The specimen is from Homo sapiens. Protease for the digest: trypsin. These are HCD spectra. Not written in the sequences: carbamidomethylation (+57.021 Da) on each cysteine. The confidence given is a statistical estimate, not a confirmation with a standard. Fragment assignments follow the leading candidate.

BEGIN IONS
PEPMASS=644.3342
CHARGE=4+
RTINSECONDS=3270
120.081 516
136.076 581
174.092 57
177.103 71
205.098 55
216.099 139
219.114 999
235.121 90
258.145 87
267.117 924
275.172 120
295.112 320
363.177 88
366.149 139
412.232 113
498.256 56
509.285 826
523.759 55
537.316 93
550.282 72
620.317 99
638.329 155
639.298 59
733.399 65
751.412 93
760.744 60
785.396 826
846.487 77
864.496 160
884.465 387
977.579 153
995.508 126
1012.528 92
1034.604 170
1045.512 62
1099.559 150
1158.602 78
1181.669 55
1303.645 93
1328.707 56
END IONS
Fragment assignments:
m/z 120.081: F immonium
m/z 136.076: Y immonium
m/z 177.103: int GF-CO
m/z 205.098: int GF
m/z 216.099: int SQ
m/z 235.121: int PH
m/z 258.145: y2-NH3+
m/z 267.117: a2+
m/z 275.172: y2+
m/z 295.112: b2+
m/z 363.177: int PHQ
m/z 366.149: b3+
m/z 412.232: y3+
m/z 498.256: y8-NH3++
m/z 509.285: y4+
m/z 550.282: y9++
m/z 620.317: y5-H2O+
m/z 638.329: y5+
m/z 760.744: y20+++
m/z 785.396: y6+
m/z 884.465: y7+
m/z 1012.528: y8+
m/z 1045.512: b9+
m/z 1099.559: y9+
m/z 1158.602: b10+
m/z 1303.645: y11+
m/z 1328.707: b12+
Putative peptide: YMALIQHSTIIGFSQVFEPHQK
Conf.: 0.99
Other candidates: none
Mods: none; Elemental formula: C119H180N30O32S; Calculated mass: 2573.3101 Da; Precursor error: -0.9 ppm; Share of listed intensity explained: 74%; Cleavages seen: 14 of 21; From protein: Interleukin-17 receptor B (IL17RB, Q9NRM6); Residues: 207-228